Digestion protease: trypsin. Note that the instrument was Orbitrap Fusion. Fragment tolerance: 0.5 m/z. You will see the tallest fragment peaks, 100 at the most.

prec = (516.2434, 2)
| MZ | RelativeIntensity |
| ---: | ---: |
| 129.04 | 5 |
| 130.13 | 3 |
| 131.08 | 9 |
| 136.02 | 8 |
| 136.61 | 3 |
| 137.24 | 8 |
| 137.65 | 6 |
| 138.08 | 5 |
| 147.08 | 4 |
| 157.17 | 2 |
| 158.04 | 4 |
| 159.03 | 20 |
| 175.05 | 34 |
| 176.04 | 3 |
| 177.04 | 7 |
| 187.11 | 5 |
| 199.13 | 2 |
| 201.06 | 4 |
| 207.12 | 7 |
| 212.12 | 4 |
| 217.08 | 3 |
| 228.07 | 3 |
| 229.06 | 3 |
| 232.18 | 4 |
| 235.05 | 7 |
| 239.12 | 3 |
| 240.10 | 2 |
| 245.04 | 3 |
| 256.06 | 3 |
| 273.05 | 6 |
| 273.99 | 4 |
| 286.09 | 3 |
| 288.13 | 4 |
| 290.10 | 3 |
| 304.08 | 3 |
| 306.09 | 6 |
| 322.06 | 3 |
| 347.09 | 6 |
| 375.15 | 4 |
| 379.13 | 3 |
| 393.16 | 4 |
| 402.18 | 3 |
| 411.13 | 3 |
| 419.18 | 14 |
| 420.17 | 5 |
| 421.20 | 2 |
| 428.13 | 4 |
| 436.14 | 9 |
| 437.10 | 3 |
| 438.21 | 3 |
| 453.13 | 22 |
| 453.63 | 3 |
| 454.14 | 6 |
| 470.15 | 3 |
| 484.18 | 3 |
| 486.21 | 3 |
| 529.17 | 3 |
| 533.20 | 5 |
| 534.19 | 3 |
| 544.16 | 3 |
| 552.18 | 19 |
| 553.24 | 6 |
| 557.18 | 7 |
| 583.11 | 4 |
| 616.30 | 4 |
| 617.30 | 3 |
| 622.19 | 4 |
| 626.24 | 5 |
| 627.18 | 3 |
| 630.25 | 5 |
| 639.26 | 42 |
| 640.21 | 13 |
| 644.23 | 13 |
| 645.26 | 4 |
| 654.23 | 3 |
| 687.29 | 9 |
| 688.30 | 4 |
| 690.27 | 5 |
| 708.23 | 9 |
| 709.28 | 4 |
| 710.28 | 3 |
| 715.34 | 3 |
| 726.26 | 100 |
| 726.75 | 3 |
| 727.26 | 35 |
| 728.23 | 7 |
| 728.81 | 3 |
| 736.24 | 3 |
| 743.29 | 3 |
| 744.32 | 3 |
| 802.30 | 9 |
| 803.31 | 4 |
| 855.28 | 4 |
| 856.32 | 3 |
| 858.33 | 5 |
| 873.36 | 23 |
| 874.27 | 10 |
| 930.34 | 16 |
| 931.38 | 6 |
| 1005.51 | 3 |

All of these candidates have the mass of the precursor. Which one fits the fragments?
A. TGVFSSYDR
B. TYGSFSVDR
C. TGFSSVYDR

Best fit: C

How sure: firm
Peak labels: 131.08 = a2+, 136.02 = immonium Y, 158.04 = y1-NH3+, 159.03 = b2+, 175.05 = y1+, 273.05 = y2-NH3+, 288.13 = b3-H2O+, 290.10 = y2+, 306.09 = b3+, 375.15 = b4-H2O+, 393.16 = b4+, 436.14 = y3-NH3+, 453.13 = y3+, 552.18 = y4+, 553.24 = y4+ 13C, 622.19 = y5-NH3+, 639.26 = y5+, 640.21 = y5+ 13C, 708.23 = y6-H2O+, 726.26 = y6+, 873.36 = y7+, 874.27 = y7+ 13C, 930.34 = y8+, 931.38 = y8+ 13C